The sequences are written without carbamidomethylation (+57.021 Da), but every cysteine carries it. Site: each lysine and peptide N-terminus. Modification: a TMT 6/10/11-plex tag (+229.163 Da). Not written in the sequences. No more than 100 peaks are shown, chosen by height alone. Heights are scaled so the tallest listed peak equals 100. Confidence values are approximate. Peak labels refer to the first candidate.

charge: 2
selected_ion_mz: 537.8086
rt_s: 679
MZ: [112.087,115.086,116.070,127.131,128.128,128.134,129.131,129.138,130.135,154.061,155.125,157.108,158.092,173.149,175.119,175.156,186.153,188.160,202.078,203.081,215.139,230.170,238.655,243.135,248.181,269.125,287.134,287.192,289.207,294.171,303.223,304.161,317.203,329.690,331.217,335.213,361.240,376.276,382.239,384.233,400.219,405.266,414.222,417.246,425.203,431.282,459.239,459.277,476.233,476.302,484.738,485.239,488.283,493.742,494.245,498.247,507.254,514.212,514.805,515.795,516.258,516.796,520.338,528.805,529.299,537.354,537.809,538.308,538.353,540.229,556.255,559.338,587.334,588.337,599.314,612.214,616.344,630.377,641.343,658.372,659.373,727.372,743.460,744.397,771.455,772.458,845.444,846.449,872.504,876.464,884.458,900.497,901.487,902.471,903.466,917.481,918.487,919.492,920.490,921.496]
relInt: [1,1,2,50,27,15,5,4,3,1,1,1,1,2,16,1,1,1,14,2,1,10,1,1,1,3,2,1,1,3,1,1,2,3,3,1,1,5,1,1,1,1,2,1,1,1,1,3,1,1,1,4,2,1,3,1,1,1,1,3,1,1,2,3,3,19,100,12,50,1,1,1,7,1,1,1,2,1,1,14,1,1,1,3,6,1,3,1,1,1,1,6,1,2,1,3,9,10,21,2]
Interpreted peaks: 112.087 imm R-NH3 | 127.131 reporter ion | 128.128 reporter ion | 128.134 reporter ion | 129.131 reporter ion | 129.138 reporter ion | 130.135 reporter ion | 157.108 y1-H2O | 158.092 y1-NH3 | 175.119 y1 | 230.170 intact tag | 287.134 y2-NH3 | 303.223 a1 | 304.161 y2 | 331.217 b1 | 400.219 y3-NH3 | 417.246 y3 | 431.282 a2 | 459.277 b2 | 488.283 y4 | 528.805 precursor-H2O++ | 529.299 precursor-NH3++ | 537.809 precursor++ | 538.308 precursor++ iso1 | 559.338 a3 | 587.334 b3 | 588.337 b3 iso1 | 599.314 y5-NH3 | 616.344 y5 | 630.377 a4 | 641.343 b4-NH3 | 658.372 b4 | 659.373 b4 iso1 | 727.372 y6-NH3 | 743.460 a5 | 744.397 y6 | 771.455 b5 | 772.458 b5 iso1 | 872.504 a6 | 900.497 b6
Best hit: TQQAIER
Certainty: confident, 99%
PTMs: only the fixed ones
Theoretical neutral mass: 1073.6032 Da
Precursor mass error: -0.5 ppm
Bond coverage: 6 of 6
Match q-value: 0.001
Precursor neutral mass: 1073.603 Da
Termini: one end was not made by the enzyme

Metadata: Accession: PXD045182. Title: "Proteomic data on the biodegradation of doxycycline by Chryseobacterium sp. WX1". The biological material was derived from Chryseobacterium sp. P567. Experimental condition: strain: WX1; material: cells; time: 24 h; medium: doxycycline degradation medium. Digestion was done with trypsin. Fragmentation was carried out by HCD, with Orbitrap Exploris 480 as the instrument.